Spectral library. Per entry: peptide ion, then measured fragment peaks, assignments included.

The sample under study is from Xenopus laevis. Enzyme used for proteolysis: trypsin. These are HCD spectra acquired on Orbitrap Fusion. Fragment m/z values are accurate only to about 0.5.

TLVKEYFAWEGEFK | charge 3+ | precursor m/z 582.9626
120.13 21 immonium F
129.06 63 y1-H2O+
130.11 33
136.12 28 immonium Y
159.03 70 immonium W
187.04 100 a2+
201.14 11
203.04 11
215.15 22 b2+
228.12 12
294.20 38 y2+
298.05 11
316.14 13
336.15 14
353.92 9
357.19 22
389.54 15
390.28 19
405.18 13 y3-H2O+
428.18 12
440.23 12
459.50 14
480.16 27 y4+
481.20 17
521.75 10
550.25 11
571.27 11 b5+
591.18 19 y5-H2O+
609.22 41 y5+
610.16 24
639.14 32
645.47 11
667.13 10
695.39 10
718.55 18 b12-H2O++
720.09 12
734.42 19 b6+
795.29 37 y6+
796.23 23 y6+ isotope
797.19 15
831.46 9
854.92 10
866.43 38 y7+
867.48 22 y7+ isotope
881.62 8
882.69 8
905.35 8
924.64 10
941.48 9
952.45 24 b8+
953.47 10 b8+ isotope
954.47 10
1004.63 5
1013.51 4 y8+
1015.90 5
1031.47 5
1065.75 5
1077.64 6
1159.46 4 y9-NH3+
1174.55 4
1176.46 6 y9+
1287.42 4
1305.80 9
1306.59 7
Probability correct: 99%